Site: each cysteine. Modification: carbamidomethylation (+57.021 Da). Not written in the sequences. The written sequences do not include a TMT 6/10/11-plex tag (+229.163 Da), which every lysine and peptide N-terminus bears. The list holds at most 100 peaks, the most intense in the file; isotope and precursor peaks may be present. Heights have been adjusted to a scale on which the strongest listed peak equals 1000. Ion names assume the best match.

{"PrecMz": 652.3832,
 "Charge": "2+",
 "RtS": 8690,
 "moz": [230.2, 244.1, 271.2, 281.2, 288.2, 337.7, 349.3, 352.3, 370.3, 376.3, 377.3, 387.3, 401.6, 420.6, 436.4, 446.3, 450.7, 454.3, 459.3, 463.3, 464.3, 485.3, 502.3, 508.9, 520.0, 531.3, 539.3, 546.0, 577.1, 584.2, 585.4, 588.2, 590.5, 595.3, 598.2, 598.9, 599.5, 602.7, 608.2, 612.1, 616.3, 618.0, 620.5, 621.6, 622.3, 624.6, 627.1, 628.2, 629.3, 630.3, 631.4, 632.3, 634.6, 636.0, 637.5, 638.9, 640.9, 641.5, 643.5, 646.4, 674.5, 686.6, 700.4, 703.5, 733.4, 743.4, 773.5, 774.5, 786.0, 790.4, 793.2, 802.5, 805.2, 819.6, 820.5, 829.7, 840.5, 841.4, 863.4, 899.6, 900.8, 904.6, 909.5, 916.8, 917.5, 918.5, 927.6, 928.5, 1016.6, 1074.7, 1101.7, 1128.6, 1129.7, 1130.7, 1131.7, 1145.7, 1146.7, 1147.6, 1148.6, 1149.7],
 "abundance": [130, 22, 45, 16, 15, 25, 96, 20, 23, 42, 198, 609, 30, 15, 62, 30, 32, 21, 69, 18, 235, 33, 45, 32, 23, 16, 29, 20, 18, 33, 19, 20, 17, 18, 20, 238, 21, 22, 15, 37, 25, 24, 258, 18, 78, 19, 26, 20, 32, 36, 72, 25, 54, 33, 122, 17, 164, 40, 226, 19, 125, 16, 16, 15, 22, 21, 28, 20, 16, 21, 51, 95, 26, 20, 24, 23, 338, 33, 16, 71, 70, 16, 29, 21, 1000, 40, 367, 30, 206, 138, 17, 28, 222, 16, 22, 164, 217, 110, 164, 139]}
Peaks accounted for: y2 +LR = 288.2 | y3 +V = 387.3 | y4 +D = 502.3 | y5 +Q = 630.3 | y6 +L = 743.4 | y7 +P = 840.5 | y8 +S = 927.6 | b1 +F = 377.3 | b2 +S = 464.3 | b4 +PL = 674.5 | b5 +Q = 802.5 | b6 +D = 917.5 | b7 +V = 1016.6 | b8 +L = 1129.7 | y2-NH3 = 271.2 | y3-NH3 = 370.3 | y4-NH3 = 485.3 | y8-H2O = 909.5 | b2-H2O = 446.3 | b6-H2O = 899.6 | a1 = 349.3 | a2 = 436.4 | p-H2O^2 = 643.5 | y7 13C = 841.4 | b6 13C = 918.5 | y8 13C = 928.5 | b8 13C = 1130.7
ID: FSPLQDVLR, probability 0.99
PTMs: only the fixed ones | Formula: C57[13C]4H99N14[15N]O16 | Calculated monoisotopic mass: 1302.7499 Da | Precursor mass error: +1.5 ppm | Backbone bonds with an ion: 8 of 8 | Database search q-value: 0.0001 | Source protein: Spindle and centriole-associated protein 1 (SPICE1, Q8N0Z3) | Protein's organism: Homo sapiens | Stretches of unproven order: none

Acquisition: The biological source of the sample is Homo sapiens. Recorded for this sample: run type: fraction series; strain: Jurkat; material: cells; health: T-cell acute lymphoblastic leukemia cell line; time: 4 hours; tmt channels: vehicle (DMSO) x3, ALV1 1 µM, ALV2 1 µM; fraction: 8. The protease used was trypsin. How were the spectra acquired? On Orbitrap Fusion Lumos, using CID. Fragment tolerance: 0.5 m/z.